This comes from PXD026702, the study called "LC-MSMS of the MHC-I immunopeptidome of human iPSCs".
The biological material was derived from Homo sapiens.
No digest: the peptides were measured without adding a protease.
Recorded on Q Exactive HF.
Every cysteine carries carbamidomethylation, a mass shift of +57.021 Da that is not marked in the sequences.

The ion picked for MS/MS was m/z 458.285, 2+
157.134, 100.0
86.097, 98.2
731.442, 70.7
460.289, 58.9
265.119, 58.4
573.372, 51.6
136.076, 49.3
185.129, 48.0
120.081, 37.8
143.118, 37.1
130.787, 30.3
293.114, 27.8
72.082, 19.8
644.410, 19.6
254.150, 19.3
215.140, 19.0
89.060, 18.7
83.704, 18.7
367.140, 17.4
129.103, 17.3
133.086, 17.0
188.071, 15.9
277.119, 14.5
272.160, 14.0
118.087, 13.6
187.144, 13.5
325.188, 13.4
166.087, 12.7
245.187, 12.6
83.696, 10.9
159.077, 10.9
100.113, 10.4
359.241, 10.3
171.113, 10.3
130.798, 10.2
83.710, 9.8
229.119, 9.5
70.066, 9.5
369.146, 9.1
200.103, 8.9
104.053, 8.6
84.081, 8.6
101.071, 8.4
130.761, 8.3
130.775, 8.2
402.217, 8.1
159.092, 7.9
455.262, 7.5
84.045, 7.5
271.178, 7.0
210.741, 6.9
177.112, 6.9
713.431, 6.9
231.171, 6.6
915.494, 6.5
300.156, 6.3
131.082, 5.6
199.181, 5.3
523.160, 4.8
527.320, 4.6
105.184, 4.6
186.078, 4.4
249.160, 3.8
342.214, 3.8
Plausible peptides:
* ALSALTARL, probability 99%
Modified residues: none
Chemical formula: C40H74N12O12
Explained intensity: 47%
Cleavages seen: 5 of 8
From protein: Dolichyl-diphosphooligosaccharide--protein glycosyltransferase subunit 2 (RPN2, P04844)
Location: 144-152
Measured neutral mass: 914.555 Da
Explained peaks:
86.097 → Imm-L/I
131.082 → internal SA-CO
157.134 → a2
159.077 → internal SA
185.129 → b2
187.144 → internal LT-CO
215.140 → internal LT
254.150 → b3-H2O
271.178 → y2-NH3
272.160 → b3
325.188 → b4-H2O
342.214 → y3-NH3
359.241 → y3
460.289 → y4
573.372 → y5
644.410 → y6
713.431 → y7-H2O
731.442 → y7